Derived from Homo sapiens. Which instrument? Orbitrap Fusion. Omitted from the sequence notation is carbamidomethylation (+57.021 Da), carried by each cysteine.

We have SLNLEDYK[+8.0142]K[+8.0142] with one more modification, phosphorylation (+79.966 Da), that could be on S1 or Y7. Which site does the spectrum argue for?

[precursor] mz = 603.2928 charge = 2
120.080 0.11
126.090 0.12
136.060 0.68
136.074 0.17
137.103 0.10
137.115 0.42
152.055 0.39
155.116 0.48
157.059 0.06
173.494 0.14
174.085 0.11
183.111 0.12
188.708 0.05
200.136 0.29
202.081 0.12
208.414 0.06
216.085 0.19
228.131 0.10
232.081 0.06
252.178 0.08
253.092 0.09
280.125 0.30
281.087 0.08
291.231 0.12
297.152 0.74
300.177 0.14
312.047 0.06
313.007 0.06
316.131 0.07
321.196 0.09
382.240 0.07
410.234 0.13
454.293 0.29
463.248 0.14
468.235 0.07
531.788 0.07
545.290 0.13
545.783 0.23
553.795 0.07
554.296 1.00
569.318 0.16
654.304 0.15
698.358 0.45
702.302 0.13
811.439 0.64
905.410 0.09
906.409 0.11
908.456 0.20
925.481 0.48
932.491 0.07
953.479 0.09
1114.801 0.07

Ion(s) y5 at 698.358, y6 at 811.439 and y7 at 925.481: match for S1, no match for Y7. Modification site S1, peptide S[+79.9663]LNLEDYK[+8.0142]K[+8.0142].

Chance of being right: 0.99
Interpreted peaks:
136.074,imm Y
137.115,y1-H2O
183.111,b2-H3PO4
200.136,LN-CO internal
228.131,LN internal
253.092,a2
281.087,b2
291.231,y2
297.152,b3-H3PO4
300.177,YK[+8.0142] internal
410.234,b4-H3PO4
454.293,y3
463.248,y7++
554.296,p-H3PO4++
569.318,y4
654.304,b6-H3PO4
698.358,y5
811.439,y6
908.456,y7-NH3
925.481,y7